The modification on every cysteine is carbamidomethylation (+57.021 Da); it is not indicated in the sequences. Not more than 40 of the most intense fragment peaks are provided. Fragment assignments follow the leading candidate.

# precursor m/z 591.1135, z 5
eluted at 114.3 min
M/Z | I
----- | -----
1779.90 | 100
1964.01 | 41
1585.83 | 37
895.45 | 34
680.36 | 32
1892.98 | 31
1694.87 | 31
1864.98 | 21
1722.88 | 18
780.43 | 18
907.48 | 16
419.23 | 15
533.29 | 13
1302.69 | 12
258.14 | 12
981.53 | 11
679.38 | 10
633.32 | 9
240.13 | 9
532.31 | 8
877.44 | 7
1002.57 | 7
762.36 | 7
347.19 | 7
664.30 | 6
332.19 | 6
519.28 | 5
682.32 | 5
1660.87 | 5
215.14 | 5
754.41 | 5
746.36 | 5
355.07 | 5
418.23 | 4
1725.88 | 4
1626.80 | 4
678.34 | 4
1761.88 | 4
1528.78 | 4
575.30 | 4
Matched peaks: y3 347.19, y4 418.23, y5 519.28, y6 633.32, y7 762.36, b8 1002.57, b13 1528.78, b14 1585.83, b15 1722.88, b16 1779.90, b17 1892.98, b18 1964.01, y2-H2O 258.14, b16-H2O 1761.88, a15 1694.87, a17 1864.98
Match: RPVWINVHFHGNAGHGLALIENTAAEK (90%)
Modified residues: none; Error: -0.1 ppm; Bond coverage: 12 of 26

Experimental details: Sample origin: Schistosoma mansoni. Sample details: material: male head; time: adult, 45 days after mouse infection; sex: male. Digestion protease: trypsin.